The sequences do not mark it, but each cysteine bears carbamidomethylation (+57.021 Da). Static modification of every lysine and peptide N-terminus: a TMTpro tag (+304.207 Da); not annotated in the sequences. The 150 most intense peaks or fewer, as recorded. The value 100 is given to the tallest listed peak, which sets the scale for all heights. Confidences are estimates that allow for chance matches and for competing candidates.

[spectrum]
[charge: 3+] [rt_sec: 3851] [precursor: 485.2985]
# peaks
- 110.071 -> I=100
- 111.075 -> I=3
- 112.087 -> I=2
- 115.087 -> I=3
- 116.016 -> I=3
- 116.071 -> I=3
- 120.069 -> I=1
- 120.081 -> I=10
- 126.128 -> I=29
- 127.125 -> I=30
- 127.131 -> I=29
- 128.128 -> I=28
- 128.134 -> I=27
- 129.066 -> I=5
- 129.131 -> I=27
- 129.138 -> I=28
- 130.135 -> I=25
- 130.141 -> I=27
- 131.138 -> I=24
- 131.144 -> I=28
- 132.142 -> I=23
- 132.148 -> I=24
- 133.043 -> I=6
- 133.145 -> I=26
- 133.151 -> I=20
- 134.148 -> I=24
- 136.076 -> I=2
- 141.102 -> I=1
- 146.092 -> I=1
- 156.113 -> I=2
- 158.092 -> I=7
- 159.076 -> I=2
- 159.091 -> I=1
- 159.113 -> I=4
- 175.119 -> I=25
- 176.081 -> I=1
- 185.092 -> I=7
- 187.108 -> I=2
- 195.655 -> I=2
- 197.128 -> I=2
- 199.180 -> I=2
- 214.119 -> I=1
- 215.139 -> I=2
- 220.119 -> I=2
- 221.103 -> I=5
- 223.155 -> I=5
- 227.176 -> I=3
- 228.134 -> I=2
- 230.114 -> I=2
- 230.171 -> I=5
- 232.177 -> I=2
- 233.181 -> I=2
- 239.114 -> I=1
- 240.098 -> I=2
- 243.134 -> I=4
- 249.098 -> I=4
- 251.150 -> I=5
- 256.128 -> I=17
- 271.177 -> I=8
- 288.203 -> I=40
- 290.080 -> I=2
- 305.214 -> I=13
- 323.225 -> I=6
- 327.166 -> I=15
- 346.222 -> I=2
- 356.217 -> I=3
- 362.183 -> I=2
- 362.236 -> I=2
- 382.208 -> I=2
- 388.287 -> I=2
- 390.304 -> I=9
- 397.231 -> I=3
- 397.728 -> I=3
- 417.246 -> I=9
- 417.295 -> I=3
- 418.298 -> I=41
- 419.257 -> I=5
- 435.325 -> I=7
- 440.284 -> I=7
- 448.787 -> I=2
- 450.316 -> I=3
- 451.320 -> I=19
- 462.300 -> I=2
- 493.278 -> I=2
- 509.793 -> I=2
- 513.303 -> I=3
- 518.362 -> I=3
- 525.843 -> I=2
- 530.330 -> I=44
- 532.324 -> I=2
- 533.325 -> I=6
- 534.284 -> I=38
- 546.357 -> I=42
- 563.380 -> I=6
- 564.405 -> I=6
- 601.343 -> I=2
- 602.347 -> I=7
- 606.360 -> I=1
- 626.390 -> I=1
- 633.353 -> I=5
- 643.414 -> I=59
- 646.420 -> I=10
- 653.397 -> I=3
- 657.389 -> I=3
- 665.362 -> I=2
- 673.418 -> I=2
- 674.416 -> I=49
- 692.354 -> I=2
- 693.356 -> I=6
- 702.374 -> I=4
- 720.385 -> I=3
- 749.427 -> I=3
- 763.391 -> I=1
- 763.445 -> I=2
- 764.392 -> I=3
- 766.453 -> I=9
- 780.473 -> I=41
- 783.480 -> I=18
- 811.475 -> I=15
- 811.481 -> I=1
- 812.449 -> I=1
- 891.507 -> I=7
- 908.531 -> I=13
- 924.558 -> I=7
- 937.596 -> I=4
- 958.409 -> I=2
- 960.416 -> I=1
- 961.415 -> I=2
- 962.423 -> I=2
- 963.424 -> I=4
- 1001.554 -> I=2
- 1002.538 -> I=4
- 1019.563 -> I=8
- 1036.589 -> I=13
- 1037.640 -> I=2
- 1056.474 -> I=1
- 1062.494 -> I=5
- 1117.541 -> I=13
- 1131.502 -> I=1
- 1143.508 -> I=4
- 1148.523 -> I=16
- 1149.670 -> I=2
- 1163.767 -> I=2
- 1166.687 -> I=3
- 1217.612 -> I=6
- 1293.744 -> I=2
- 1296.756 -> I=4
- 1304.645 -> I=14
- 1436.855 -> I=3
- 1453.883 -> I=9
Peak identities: [(175.119, "y1 +R"), (288.203, "y2 +I"), (417.246, "y3 +E"), (530.330, "y4 +L"), (643.414, "y5 +L"), (780.473, "y6 +H"), (908.531, "y7 +Q"), (1036.589, "y8 +Q"), (418.298, "b1 +L"), (546.357, "b2 +Q"), (674.416, "b3 +Q"), (811.475, "b4 +H"), (924.558, "b5 +L"), (1037.640, "b6 +L"), (1166.687, "b7 +E"), (158.092, "y1-NH3"), (271.177, "y2-NH3"), (513.303, "y4-NH3"), (626.390, "y5-NH3"), (763.445, "y6-NH3"), (891.507, "y7-NH3"), (1019.563, "y8-NH3"), (509.793, "y8-H2O 2+"), (657.389, "b3-NH3"), (397.231, "b4-H2O 2+"), (397.728, "b4-NH3 2+"), (390.304, "a1"), (518.362, "a2"), (646.420, "a3"), (783.480, "a4"), (1453.883, "parent"), (199.180, "int LL-CO"), (215.139, "int LE-CO"), (223.155, "int HL-CO"), (227.176, "int LL"), (243.134, "int LE"), (251.150, "int HL"), (356.217, "int LLE"), (493.278, "int HLLE"), (110.071, "imm H"), (112.087, "imm R-NH3"), (305.214, "whole tag"), (126.128, "reporter"), (127.125, "reporter"), (127.131, "reporter"), (128.128, "reporter"), (128.134, "reporter"), (129.131, "reporter"), (129.138, "reporter"), (130.135, "reporter"), (130.141, "reporter"), (131.138, "reporter"), (131.144, "reporter"), (132.142, "reporter"), (132.148, "reporter"), (133.145, "reporter"), (133.151, "reporter"), (134.148, "reporter"), (111.075, "imm H 13C")]
Proposed peptide: LQQHLLEIR
Assignment confidence: 99%
Could also be: none
Mods: only the fixed ones; Molecular formula: C59[13C]7H113N17[15N]2O17; Calculated monoisotopic mass: 1452.8737 Da; Error: -0.0 ppm; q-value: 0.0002; Protein match: Coiled-coil domain containing 85C (Ccdc85c, A0A8I5YBH3); Protein positions: 64-72; Taxon: Rattus norvegicus; Observed mass: 1452.874 Da

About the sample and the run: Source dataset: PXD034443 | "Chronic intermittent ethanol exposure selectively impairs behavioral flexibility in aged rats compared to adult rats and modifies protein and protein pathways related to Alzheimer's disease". Sample origin: Rattus norvegicus. The protease used was trypsin. Acquisition was done on Q Exactive HF.